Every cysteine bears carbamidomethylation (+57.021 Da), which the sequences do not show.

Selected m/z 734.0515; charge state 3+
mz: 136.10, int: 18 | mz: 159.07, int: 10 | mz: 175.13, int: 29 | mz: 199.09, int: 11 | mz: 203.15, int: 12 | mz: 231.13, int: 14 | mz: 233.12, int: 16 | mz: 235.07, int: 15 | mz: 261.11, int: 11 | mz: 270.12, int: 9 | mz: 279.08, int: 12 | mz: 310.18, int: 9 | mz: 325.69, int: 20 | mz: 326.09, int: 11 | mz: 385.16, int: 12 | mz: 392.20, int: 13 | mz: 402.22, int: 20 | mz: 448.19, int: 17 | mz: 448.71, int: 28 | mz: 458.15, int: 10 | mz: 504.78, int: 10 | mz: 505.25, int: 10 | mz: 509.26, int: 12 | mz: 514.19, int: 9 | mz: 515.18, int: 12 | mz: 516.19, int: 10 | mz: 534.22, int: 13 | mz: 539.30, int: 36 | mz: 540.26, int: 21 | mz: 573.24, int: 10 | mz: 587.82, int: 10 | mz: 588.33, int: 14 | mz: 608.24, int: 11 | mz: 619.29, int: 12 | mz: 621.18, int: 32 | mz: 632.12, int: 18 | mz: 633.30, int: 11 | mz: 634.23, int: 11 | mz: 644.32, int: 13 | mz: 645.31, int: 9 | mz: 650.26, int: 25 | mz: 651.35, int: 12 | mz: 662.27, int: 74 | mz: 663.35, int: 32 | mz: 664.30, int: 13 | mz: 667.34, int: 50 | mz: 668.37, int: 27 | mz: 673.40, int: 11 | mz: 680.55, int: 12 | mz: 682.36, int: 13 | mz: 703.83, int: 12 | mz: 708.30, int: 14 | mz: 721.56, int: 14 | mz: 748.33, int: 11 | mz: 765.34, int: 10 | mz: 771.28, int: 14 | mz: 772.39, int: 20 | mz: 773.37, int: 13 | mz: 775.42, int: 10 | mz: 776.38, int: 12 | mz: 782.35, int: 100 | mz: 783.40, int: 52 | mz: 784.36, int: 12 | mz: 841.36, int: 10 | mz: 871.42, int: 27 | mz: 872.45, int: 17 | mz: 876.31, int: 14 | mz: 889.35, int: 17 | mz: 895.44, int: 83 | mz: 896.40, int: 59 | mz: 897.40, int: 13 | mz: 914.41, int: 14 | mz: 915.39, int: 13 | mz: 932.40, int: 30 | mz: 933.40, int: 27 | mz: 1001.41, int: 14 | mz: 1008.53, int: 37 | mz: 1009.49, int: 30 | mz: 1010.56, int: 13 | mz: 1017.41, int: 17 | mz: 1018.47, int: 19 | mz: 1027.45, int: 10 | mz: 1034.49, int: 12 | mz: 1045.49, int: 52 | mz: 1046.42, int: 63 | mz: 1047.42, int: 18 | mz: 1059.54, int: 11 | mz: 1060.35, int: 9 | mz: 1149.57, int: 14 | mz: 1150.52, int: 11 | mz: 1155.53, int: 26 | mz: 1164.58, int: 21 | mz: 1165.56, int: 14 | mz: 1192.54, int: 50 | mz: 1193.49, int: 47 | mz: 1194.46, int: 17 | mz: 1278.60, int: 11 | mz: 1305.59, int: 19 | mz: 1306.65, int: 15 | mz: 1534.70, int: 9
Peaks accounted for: 782.35 y_6 | 895.44 y_7 | 896.40 y_7 13C | 783.40 y_6 13C | 1045.49 b_9 | 1192.54 b_10 | 667.34 y_5 | 1193.49 b_10 13C | 1008.53 y_8 | 539.30 y_4 | 932.40 b_8 | 1009.49 y_8 13C | 175.13 y_1 | 668.37 y_5 13C | 871.42 y_14^2 | 1155.53 y_9 | 650.26 y_5-NH3 | 402.22 y_3 | 1305.59 b_11 | 448.19 y_7^2 | 1306.65 b_11 13C | 231.13 b_2 | 914.41 b_8-H2O | 644.32 b_11-H2O^2 | 203.15 a_2 | 385.16 y_3-NH3 | 651.35 y_5-NH3 13C | 765.34 y_6-NH3 | 587.82 b_10-H2O^2 | 1027.45 b_9-H2O | 504.78 y_8^2 | 514.19 b_9-H2O^2 | 270.12 y_2-H2O or y_4^2
Candidate sequences:
- TEDLRDTTLFLLDQHNLR - 0.99
Modifications: none
Molecular formula: C95H154N28O32
Calculated monoisotopic mass: 2199.1284 Da
Mass error: +1.9 ppm
Explained intensity: 48%
Bonds covered: 11 of 17
Taxon: Trichodesmium erythraeum
Order not fixed by the main ion series: T1-E2, D3-L4, R5-T8, N16-L17

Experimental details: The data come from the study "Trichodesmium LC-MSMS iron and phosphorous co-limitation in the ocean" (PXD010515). organism=Trichodesmium erythraeum IMS101. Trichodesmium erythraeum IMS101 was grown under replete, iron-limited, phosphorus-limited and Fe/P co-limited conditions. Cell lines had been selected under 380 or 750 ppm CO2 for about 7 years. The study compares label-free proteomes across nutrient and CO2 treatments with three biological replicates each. Digested with trypsin. Instrument = Orbitrap Fusion. Expect fragment mass errors of up to 0.5 m/z.